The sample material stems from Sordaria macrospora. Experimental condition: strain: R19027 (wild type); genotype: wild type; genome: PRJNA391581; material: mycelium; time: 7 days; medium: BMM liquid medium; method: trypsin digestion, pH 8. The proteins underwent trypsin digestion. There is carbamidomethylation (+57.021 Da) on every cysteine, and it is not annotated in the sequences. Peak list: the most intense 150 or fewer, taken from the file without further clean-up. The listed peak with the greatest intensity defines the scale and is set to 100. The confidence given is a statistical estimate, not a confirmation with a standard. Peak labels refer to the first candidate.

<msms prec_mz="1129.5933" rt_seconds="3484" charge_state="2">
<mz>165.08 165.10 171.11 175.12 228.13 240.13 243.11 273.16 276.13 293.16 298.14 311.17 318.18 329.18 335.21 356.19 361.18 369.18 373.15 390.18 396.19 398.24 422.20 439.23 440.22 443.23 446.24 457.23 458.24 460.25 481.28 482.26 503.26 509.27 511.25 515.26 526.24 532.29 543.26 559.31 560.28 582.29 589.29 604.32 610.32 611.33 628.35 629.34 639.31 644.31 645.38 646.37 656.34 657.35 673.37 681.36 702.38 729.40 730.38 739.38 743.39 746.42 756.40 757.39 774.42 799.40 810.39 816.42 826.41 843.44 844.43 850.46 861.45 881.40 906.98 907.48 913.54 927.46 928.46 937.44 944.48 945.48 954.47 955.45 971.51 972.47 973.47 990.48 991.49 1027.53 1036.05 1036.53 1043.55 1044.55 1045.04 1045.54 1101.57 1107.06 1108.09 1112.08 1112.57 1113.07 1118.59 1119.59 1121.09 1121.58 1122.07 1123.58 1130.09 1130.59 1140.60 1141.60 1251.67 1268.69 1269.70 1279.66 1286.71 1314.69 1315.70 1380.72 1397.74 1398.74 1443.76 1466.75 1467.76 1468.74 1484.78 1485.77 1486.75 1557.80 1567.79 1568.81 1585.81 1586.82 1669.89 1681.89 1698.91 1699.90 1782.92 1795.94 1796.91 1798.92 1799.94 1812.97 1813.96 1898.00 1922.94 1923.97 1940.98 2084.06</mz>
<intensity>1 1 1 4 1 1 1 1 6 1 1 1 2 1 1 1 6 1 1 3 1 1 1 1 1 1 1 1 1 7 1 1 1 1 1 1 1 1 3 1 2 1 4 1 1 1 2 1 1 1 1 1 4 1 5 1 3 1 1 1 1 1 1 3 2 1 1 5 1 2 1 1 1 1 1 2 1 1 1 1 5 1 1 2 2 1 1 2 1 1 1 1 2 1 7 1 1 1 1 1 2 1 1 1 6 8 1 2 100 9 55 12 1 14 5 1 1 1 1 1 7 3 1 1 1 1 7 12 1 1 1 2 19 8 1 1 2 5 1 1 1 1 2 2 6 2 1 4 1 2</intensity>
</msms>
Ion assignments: 171.11 [b(2)]; 175.12 [y(1)]; 228.13 [internal-NL]; 243.11 [internal-QN]; 276.13 [internal-FQ]; 311.17 [internal-NLT-H2O]; 318.18 [b(3)]; 329.18 [internal-NLT]; 356.19 [internal-QNL]; 361.18 [y(3)]; 390.18 [internal-FQN]; 439.23 [internal-PVQN]; 443.23 [y(4)-NH3]; 446.24 [b(4)]; 460.25 [y(4)]; 503.26 [internal-IFQN]; 532.29 [a(5)]; 543.26 [b(5)-NH3]; 560.28 [b(5)]; 589.29 [y(5)]; 645.38 [a(6)]; 646.37 [a(6) iso1]; 656.34 [b(6)-NH3]; 657.35 [b(6)-NH3 iso1]; 673.37 [b(6)]; 681.36 [internal-PVQNLE]; 702.38 [y(6)]; 746.42 [a(7)]; 756.40 [b(7)-H2O]; 757.39 [b(7)-NH3]; 774.42 [b(7)]; 799.40 [y(7)-NH3]; 816.42 [y(7)]; 843.44 [b(8)-H2O]; 861.45 [b(8)]; 906.98 [y(16)++]; 927.46 [y(8)-NH3]; 944.48 [y(8)]; 945.48 [y(8) iso1]; 972.47 [b(9)-H2O]; 973.47 [b(9)-NH3]; 990.48 [b(9)]; 991.49 [b(9) iso1]; 1043.55 [y(9)]; 1044.55 [y(9) iso1]; 1101.57 [b(10)-NH3]; 1118.59 [b(10)]; 1119.59 [b(10) iso1]; 1121.09 [prec-NH3++]; 1123.58 [y(10)-NH3]; 1140.60 [y(10)]; 1141.60 [y(10) iso1]; 1251.67 [y(11)-NH3]; 1268.69 [y(11)]; 1269.70 [y(11) iso1]; 1286.71 [a(12)]; 1314.69 [b(12)]; 1315.70 [b(12) iso1]; 1380.72 [y(12)-NH3]; 1397.74 [y(12)]; 1398.74 [y(12) iso1]; 1466.75 [y(13)-H2O]; 1467.76 [y(13)-NH3]; 1484.78 [y(13)]; 1567.79 [y(14)-H2O]; 1568.81 [y(14)-NH3]; 1585.81 [y(14)]; 1586.82 [y(14) iso1]; 1669.89 [b(15)]; 1681.89 [y(15)-NH3]; 1698.91 [y(15)]; 1795.94 [y(16)-NH3]; 1798.92 [b(16)]; 1898.00 [b(17)]; 1923.97 [y(17)-NH3]; 2084.06 [b(19)]
What it could be: {"GIFQNLTSEKPVQNLEVGER": "99%"}
Modifications: none; Chemical formula: C98H160N28O33; Monoisotopic mass: 2257.1703 Da; Mass error: +0.8 ppm; Share of listed intensity explained: 56%; Backbone bonds with an ion: 17 of 19; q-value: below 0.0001; Neutral mass: 2257.172 Da; Residues the ladder does not order: G1-I2, G18-E19